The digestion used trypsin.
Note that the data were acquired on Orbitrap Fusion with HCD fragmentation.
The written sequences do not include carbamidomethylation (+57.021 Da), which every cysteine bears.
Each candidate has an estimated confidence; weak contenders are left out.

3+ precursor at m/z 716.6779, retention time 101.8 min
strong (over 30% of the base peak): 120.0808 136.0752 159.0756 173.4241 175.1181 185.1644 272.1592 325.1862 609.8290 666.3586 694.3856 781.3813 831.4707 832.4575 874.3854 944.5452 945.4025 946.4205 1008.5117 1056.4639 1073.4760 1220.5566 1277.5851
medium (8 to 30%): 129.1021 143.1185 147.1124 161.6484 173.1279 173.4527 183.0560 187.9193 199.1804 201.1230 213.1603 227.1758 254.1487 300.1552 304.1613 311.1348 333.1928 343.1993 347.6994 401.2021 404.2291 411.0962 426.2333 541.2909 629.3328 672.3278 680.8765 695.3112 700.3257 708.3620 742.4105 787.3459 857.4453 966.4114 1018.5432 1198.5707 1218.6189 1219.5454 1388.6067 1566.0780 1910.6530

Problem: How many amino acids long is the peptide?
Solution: 20 amino acid residues.

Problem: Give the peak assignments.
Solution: 147.1124: y1 | 333.1928: y2 | 404.2291: y3 | 541.2909: y4 | 672.3278: y5 | 787.3459: y6 | 874.3854: y7 | 1073.4760: y9 | 1220.5566: y10 | 1277.5851: y11 | 159.0756: b2 | 272.1592: b3 | 343.1993: b4 | 129.1021: y1-H2O | 1056.4639: y9-NH3 | 1388.6067: y12-NH3 | 254.1487: b3-H2O | 325.1862: b4-H2O | 426.2333: b5-H2O | 300.1552: int. VEA | 401.2021: int. ATVE | 120.0808: imm(F)

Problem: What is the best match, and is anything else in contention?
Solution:
- TGLATVEAQGFQASDMHAWK (0.99)

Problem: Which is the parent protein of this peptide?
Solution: Cytoplasmic dynein 2 heavy chain 1 (DYNC2H1, Q8NCM8), residues 727 to 746.

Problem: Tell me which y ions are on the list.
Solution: y1, y2, y3, y4, y5, y6, y7, y9, y10 and y11.